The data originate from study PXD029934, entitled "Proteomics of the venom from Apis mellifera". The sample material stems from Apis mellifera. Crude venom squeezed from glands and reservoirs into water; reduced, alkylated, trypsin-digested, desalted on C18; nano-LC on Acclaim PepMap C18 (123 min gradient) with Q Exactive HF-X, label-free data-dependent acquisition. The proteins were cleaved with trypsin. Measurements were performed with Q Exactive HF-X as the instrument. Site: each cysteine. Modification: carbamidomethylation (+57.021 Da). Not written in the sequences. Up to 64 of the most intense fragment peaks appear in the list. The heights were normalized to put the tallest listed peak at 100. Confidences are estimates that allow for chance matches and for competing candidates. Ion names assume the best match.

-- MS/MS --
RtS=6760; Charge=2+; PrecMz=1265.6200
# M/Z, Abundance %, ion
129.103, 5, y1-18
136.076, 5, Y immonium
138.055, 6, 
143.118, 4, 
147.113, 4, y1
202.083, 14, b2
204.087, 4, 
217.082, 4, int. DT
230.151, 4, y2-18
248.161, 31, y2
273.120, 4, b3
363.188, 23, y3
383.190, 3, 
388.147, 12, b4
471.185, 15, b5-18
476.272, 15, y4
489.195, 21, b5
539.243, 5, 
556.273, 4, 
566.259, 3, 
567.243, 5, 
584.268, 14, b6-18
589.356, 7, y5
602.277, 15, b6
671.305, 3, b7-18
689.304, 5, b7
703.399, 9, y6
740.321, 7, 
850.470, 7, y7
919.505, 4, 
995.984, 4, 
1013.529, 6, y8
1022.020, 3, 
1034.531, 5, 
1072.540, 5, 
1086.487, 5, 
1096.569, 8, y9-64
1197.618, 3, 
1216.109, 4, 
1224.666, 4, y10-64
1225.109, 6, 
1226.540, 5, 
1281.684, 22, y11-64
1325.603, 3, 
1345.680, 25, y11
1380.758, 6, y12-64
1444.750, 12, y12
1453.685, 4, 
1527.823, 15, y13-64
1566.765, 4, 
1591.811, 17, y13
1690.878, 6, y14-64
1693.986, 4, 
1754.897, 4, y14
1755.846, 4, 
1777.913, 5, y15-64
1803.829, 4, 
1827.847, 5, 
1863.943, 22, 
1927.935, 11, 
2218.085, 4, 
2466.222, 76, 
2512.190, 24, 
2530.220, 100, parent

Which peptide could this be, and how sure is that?
NSADTISSYFVGKM[+15.9949]YFNLIDTK - confident, 99%

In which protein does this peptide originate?
Phospholipase A2 (P00630), residues 106 to 127; the same sequence is also encoded elsewhere (other genes: 1).